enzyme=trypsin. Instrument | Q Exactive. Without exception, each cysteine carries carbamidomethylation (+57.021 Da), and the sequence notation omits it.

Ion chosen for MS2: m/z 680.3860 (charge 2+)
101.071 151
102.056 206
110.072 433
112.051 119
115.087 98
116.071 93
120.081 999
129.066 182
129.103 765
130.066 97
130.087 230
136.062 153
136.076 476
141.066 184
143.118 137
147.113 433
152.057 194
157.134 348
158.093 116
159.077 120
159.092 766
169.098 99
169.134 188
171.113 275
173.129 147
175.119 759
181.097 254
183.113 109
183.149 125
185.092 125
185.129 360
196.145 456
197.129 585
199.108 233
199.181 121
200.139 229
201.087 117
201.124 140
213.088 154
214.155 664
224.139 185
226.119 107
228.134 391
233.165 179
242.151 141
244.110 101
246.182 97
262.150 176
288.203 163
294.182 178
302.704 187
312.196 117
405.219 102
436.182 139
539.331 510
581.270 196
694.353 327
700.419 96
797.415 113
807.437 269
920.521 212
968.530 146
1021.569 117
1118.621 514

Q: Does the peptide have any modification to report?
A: The answer is no.

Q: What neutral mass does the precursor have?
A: In daltons, 1358.757, from (m/z − 1.00728) × 2.

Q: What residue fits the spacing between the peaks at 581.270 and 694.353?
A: The residue matching the gap of 113.083 is leucine or isoleucine (L/I), residue mass 113.084.

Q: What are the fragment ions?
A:
m/z 175.119: y_1
m/z 581.270: y_4
m/z 694.353: y_5
m/z 807.437: y_6
m/z 920.521: y_7
m/z 1021.569: y_8
m/z 1118.621: y_9
m/z 242.151: b_2
m/z 158.093: y_1-NH3
m/z 224.139: b_2-H2O
m/z 101.071: a_1
m/z 214.155: a_2
m/z 102.056: immonium E
m/z 136.076: immonium Y

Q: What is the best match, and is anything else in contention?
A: QLPTLLLYNER - 0.99